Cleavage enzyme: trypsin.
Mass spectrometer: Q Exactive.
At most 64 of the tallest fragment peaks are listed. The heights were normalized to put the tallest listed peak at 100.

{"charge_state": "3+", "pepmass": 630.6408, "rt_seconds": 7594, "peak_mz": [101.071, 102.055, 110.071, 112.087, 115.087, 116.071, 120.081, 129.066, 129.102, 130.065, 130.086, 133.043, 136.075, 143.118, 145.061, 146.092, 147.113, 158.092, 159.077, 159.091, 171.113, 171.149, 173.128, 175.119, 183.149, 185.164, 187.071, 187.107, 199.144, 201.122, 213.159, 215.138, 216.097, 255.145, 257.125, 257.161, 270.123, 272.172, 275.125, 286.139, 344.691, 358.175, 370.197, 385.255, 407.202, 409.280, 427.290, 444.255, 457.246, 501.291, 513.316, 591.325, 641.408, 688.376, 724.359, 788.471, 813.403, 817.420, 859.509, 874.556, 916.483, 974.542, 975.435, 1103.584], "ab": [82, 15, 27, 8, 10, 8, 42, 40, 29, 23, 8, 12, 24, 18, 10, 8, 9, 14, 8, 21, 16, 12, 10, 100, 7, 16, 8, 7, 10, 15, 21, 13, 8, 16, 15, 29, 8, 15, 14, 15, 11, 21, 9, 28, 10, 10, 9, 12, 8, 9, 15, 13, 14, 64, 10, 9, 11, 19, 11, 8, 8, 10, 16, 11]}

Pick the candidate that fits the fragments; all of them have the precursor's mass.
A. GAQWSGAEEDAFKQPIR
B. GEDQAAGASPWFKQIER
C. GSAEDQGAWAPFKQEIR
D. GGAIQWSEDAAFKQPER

Answer: A, GAQWSGAEEDAFKQPIR. b and y ion matches: 12 for A, 3 for B, 3 for C and 1 for D.

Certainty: confident, 99%
Labelled peaks:
101.07  a2
102.06  immonium E
112.09  immonium R-NH3
120.08  immonium F
129.07  b2
145.06  int SG
158.09  y1-NH3
159.08  int DA-CO
159.09  immonium W
175.12  y1
187.07  int DA
216.10  int SGA
257.13  b3
257.16  y4++
385.26  y3
513.32  y4
641.41  y5
724.36  y13++
788.47  y6
859.51  y7
974.54  y8
1103.58  y9